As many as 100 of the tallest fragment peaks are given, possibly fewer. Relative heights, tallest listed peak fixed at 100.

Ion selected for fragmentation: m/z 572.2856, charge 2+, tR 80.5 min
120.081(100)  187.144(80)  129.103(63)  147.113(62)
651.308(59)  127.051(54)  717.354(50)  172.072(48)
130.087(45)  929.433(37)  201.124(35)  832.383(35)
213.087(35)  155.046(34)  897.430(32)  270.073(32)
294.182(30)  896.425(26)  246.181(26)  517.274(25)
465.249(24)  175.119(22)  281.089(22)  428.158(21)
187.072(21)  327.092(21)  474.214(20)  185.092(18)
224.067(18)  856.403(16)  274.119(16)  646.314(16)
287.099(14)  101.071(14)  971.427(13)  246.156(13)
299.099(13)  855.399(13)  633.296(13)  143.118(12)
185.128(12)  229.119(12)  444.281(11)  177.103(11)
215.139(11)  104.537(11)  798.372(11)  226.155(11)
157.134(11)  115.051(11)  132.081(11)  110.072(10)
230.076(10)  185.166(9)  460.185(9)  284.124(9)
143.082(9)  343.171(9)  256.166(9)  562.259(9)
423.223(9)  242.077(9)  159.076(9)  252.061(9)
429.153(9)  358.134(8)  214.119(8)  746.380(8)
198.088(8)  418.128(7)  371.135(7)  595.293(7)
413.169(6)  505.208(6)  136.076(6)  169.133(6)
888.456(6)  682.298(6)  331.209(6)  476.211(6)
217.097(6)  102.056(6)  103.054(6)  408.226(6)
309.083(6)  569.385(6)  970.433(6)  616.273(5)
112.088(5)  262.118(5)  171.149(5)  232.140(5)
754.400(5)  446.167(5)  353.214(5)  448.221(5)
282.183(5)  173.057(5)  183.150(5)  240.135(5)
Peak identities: imm(E) 102.056; imm(R-NH3) 112.088; y1 175.119; a2 187.144; b2 215.139; y2 232.140; b3-H2O 294.182; y3 331.209; y5 517.274; y6 646.314; y7 717.354; y8 832.383; y9 929.433
Likeliest peptide: TLPDAEGEVGR
Match confidence: 99%
Chemical formula: C47H78N14O19 | Explained intensity: 19% | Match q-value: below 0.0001 | From protein: methylmalonate-semialdehyde dehydrogenase (CoA acylating) (mmsA_3, A0ABR4RIR1) | Residues: 97-107 | Observed mass: 1142.557 Da | Order not fixed by the main ion series: T1-L2, G7-E8
Apparently also in the isolation window: GNDGFGEGNFK, charge 2, m/z 571.25; its peaks: y1 147.113; b2 172.072; b3 287.099; y3 408.226; y4 465.249; y6 651.308; y8 855.399; y9 970.433

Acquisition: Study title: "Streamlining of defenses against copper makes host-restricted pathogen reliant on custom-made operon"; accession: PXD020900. Taxonomy: Bordetella bronchiseptica. Recorded for this sample: material: cells; medium: Stainer-Scholte medium. Protease used: trypsin. Instrument used: Q Exactive.